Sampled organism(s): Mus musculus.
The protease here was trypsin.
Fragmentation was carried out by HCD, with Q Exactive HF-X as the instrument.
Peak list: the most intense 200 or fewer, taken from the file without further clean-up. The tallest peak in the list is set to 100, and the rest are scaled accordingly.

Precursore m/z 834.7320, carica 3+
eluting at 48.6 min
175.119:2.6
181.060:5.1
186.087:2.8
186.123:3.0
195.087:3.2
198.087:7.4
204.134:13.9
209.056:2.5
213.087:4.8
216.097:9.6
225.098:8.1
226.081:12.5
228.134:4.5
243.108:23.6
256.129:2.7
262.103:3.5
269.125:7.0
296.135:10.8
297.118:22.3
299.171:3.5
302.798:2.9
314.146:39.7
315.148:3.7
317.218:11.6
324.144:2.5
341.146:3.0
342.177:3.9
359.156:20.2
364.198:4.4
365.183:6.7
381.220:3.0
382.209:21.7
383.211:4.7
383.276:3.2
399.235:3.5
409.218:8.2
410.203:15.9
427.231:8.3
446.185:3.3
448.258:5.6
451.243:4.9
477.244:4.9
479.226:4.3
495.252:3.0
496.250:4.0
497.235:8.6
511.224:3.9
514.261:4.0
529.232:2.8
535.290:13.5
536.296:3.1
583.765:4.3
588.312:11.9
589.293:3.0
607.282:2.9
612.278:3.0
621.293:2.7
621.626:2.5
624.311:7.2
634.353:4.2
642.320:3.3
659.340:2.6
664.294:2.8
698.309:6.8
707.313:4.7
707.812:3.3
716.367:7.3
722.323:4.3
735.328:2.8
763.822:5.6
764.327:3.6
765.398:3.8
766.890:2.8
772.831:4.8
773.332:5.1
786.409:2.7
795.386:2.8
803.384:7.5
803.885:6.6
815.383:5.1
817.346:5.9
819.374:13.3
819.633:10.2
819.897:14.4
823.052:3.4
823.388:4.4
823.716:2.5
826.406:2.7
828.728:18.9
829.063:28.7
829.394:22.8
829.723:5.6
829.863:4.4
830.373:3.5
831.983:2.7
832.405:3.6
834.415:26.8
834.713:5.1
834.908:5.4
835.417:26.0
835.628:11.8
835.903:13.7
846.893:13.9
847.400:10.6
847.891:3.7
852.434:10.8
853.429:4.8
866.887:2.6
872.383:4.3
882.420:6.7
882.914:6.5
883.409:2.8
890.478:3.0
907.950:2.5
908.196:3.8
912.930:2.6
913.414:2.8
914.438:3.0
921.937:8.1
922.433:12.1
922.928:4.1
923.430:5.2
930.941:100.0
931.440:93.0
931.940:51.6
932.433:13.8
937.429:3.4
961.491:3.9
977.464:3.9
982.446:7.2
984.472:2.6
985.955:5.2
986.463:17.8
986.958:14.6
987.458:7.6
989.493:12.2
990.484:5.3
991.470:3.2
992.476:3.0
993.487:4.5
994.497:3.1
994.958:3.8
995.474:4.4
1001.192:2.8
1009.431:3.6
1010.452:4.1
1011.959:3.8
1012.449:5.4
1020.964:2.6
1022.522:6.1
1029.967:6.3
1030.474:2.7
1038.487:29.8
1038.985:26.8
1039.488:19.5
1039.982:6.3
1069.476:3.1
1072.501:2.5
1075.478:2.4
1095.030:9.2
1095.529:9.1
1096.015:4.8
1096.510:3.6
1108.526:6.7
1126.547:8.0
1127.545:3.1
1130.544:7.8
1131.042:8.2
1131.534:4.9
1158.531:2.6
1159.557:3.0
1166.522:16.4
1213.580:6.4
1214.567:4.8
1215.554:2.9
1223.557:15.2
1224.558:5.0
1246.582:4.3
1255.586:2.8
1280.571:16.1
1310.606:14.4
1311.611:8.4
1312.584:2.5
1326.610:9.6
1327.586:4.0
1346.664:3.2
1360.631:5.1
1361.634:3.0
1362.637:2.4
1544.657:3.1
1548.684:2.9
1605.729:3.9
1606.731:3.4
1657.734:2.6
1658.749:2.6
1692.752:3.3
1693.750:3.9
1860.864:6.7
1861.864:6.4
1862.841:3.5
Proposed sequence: QNAISQPASGSTFSHHSMVSMLGK [99%]
Share of listed intensity explained: 59%
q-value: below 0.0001
Explained peaks:
- 186.087: internal-NA
- 186.123: y2-H2O
- 198.087: internal-SQ-H2O
- 204.134: y2
- 216.097: internal-SQ
- 225.098: b2-H2O
- 226.081: b2-NH3
- 243.108: b2
- 256.129: internal-PAS
- 296.135: b3-H2O
- 297.118: b3-NH3
- 299.171: internal-NAI
- 314.146: b3
- 315.148: b3 M+1
- 317.218: y3
- 399.235: a4
- 409.218: b4-H2O
- 410.203: b4-NH3
- 427.231: b4
- 448.258: y4
- 495.252: y9²⁺
- 496.250: b5-H2O
- 497.235: b5-NH3
- 514.261: b5
- 535.290: y5
- 536.296: y5 M+1
- 624.311: b6-H2O
- 634.353: y6
- 642.320: b6
- 765.398: y7
- 803.384: y15²⁺
- 803.885: y15²⁺ M+1
- 828.728: precursor-H2O³⁺
- 829.063: precursor-H2O³⁺ M+1
- 829.394: precursor-H2O³⁺ M+2
- 829.723: precursor-H2O³⁺ M+3
- 846.893: y16²⁺
- 847.400: y16²⁺ M+1
- 852.434: y8
- 882.420: y17²⁺
- 882.914: y17²⁺ M+1
- 883.409: y17²⁺ M+2
- 921.937: y18-H2O²⁺
- 922.433: y18-NH3²⁺
- 922.928: y18-NH3²⁺ M+1
- 923.430: y18-NH3²⁺ M+2
- 930.941: y18²⁺
- 931.440: y18²⁺ M+1
- 931.940: y18²⁺ M+2
- 932.433: y18²⁺ M+3
- 937.429: b10-NH3
- 985.955: y19-H2O²⁺
- 986.463: y19-NH3²⁺
- 986.958: y19-NH3²⁺ M+1
- 987.458: y19-NH3²⁺ M+2
- 989.493: y9
- 994.958: y19²⁺
- 1029.967: y20-NH3²⁺
- 1030.474: y20-NH3²⁺ M+1
- 1038.487: y20²⁺
- 1038.985: y20²⁺ M+1
- 1039.488: y20²⁺ M+2
- 1039.982: y20²⁺ M+3
- 1095.030: y21²⁺
- 1095.529: y21²⁺ M+1
- 1108.526: y10-H2O
- 1126.547: y10
- 1127.545: y10 M+1
- 1130.544: y22²⁺
- 1131.042: y22²⁺ M+1
- 1213.580: y11
- 1360.631: y12
- 1361.634: y12 M+1
- 1362.637: y12 M+2
- 1605.729: y15
- 1606.731: y15 M+1
- 1860.864: y18
- 1861.864: y18 M+1